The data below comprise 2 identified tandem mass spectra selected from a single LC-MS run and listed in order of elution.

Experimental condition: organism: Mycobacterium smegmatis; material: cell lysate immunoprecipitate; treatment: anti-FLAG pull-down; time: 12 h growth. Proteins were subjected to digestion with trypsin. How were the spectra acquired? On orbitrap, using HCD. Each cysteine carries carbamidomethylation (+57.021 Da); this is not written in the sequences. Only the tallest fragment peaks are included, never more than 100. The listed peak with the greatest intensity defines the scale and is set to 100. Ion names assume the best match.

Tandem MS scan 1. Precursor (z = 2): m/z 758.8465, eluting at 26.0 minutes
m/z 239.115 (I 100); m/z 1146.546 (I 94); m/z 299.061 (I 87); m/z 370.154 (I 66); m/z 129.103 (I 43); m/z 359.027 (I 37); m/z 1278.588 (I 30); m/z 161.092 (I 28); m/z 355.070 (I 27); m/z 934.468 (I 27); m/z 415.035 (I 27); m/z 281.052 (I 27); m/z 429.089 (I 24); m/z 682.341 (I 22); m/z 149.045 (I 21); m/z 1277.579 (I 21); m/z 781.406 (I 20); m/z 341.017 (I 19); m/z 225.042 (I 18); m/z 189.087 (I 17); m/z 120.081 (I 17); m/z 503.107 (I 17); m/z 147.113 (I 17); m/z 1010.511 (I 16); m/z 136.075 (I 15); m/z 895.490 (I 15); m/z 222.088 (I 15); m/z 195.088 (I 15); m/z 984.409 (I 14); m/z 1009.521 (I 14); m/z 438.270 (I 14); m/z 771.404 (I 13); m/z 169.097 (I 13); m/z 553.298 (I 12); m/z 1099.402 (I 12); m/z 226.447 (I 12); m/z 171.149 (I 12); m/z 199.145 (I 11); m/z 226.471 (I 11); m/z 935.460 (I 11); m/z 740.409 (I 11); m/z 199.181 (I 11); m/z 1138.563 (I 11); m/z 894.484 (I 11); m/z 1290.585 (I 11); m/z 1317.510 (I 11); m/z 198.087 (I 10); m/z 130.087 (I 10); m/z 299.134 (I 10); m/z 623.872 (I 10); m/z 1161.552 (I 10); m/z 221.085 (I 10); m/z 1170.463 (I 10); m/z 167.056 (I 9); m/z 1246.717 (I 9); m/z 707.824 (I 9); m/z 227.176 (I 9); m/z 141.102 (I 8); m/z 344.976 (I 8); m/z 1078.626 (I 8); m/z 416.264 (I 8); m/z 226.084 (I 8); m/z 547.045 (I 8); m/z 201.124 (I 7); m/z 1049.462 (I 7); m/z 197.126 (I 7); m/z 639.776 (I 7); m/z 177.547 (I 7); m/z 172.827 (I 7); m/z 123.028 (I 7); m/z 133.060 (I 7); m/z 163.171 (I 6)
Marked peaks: Y immonium = 136.08 | b2 = 239.12 | b3 = 370.15 | y4 = 416.26 | y12^2 = 707.82 | y7 = 771.40 | y8 = 934.47 | y10 = 1146.55 | y11 = 1277.58 | y11 isotope = 1278.59
First choice: THMPDYPEEGALR selected as M+1, 99%
Theoretical neutral mass: 1514.6824 Da
Backbone bonds with an ion: 6 of 12

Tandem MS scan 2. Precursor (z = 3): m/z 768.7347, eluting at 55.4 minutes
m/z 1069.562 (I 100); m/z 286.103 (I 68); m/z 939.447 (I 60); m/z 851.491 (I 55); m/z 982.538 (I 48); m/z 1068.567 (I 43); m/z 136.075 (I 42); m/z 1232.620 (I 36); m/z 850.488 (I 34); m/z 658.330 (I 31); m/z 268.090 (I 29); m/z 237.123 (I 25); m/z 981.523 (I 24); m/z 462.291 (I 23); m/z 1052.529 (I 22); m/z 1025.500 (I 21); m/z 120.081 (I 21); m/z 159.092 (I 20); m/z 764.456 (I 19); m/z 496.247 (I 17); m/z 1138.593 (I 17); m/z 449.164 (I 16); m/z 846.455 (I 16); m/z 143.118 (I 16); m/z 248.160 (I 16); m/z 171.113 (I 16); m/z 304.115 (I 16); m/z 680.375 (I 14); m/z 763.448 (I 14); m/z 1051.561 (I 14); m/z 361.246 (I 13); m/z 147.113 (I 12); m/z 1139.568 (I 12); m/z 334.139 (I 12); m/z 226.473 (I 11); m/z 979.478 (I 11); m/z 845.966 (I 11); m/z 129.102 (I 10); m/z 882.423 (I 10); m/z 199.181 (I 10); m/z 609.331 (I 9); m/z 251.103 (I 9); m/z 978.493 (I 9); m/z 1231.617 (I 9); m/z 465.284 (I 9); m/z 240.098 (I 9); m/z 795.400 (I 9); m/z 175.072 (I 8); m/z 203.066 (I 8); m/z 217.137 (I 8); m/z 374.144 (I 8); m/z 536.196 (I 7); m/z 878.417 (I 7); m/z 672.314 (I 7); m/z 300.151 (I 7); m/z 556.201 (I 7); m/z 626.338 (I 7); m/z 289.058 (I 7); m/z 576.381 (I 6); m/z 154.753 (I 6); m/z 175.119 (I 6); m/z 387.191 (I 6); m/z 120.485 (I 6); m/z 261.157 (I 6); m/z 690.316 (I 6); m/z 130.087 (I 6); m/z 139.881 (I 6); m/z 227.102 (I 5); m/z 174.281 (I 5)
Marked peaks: F immonium = 120.08 | Y immonium = 136.08 | a2 = 143.12 | b2 = 171.11 | y1 = 175.12 | b3 = 300.15 | b4 = 387.19 | y4 = 496.25 | y5 = 609.33 | y6 = 680.38 | y7 = 795.40 | y16^2 = 845.97 | b9 = 878.42 | y8 = 882.42 | y9 = 939.45 | b10 = 1025.50 | y10 = 1052.53 | b11 = 1138.59
First choice: AVESPEPPAFLLLGSDALSAYR selected as M+1, 99%
Theoretical neutral mass: 2302.1845 Da
Backbone bonds with an ion: 15 of 21